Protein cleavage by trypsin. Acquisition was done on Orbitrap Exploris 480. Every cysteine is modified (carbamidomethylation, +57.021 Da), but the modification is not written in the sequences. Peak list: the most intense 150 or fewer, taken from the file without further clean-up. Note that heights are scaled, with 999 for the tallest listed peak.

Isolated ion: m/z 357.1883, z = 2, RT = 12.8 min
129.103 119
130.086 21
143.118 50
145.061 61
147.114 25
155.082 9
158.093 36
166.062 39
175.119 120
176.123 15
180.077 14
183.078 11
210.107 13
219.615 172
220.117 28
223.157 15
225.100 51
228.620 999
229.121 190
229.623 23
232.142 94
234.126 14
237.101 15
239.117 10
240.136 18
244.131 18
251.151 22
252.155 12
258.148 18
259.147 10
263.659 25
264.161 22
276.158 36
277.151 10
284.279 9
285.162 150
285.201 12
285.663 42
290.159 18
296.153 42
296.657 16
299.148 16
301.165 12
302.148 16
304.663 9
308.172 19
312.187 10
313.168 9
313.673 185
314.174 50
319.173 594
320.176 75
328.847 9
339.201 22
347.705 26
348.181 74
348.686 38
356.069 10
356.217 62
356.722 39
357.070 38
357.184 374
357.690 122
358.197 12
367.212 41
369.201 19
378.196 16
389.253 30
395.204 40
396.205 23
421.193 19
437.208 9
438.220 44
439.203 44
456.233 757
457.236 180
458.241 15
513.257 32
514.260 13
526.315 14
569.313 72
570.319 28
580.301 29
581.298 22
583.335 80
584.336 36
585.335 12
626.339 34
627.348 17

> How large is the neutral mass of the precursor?
From (m/z − 1.00728) × 2 we get 712.362 Da.

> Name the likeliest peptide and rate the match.
SGIHSGR (0.99)

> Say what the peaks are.
145.061 [b2]; 158.093 [y1-NH3]; 175.119 [y1]; 176.123 [y1 M+1]; 219.615 [y4-H2O 2+]; 220.117 [y4-H2O 2+ M+1]; 223.157 [internal IH-CO]; 225.100 [internal HS]; 228.620 [y4 2+]; 229.121 [y4 2+ M+1]; 229.623 [y4 2+ M+2]; 232.142 [y2]; 240.136 [b3-H2O]; 251.151 [internal IH]; 258.148 [b3]; 276.158 [y5-H2O 2+]; 285.162 [y5 2+]; 285.663 [y5 2+ M+1]; 301.165 [y3-H2O]; 302.148 [y3-NH3]; 308.172 [internal GIH]; 313.673 [y6 2+]; 314.174 [y6 2+ M+1]; 319.173 [y3]; 320.176 [y3 M+1]; 348.181 [p-H2O 2+]; 348.686 [p-H2O 2+ M+1]; 367.212 [a4]; 395.204 [b4]; 396.205 [b4 M+1]; 438.220 [y4-H2O]; 439.203 [y4-NH3]; 456.233 [y4]; 457.236 [y4 M+1]; 458.241 [y4 M+2]; 569.313 [y5]; 570.319 [y5 M+1]; 626.339 [y6]; 627.348 [y6 M+1]

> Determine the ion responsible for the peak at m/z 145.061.
At m/z 145.061 the ion is b2, which denotes the first 2 residues (SG), charge 1+.